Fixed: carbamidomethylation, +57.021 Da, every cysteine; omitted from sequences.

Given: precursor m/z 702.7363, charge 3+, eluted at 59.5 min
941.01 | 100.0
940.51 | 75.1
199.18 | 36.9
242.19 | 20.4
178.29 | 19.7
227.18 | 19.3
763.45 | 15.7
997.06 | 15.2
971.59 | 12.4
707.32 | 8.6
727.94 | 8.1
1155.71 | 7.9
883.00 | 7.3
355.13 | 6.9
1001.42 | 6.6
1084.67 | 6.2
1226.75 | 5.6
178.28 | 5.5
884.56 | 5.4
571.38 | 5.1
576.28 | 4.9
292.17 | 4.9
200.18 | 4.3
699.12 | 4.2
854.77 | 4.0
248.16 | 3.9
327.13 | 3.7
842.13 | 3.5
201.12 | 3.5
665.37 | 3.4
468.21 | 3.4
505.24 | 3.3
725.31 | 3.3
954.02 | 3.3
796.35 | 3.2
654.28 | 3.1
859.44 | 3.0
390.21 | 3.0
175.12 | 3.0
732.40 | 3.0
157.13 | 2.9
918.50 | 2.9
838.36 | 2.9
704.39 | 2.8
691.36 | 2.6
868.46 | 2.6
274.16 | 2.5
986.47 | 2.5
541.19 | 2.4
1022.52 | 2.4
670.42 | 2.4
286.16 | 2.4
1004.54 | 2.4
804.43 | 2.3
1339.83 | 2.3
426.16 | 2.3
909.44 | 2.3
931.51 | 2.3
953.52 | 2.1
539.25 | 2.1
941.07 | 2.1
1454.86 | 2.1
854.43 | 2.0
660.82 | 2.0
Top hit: LLDN[Ammonia-loss]AAADLAAISGQKPLITK (0.70)
Explained peaks: y2 at 248.16, y5 at 571.38, y8 at 884.56, y9 at 971.59, y10 at 1084.67, y11 at 1155.71, y12 at 1226.75, y13 at 1339.83, y13++ at 670.42, y14 at 1454.86, y14++ at 727.94, y15++ at 763.45, y18++ at 883.00, y19++ at 940.51, y20++ at 997.06, b2 at 227.18, b11 at 1022.52, y19-H2O++ at 931.51, a2 at 199.18, int IS at 201.12, int DN[Ammonia-loss]AA at 355.13, y19++ iso1 at 941.01

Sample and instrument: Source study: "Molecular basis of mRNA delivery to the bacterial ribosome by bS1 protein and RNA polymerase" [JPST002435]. The biological material was derived from Escherichia coli. Experimental condition: fraction: peptide SEC fraction 7. The digesting enzyme was trypsin. Tandem mass spectra were obtained on Orbitrap Fusion Lumos by means of HCD fragmentation.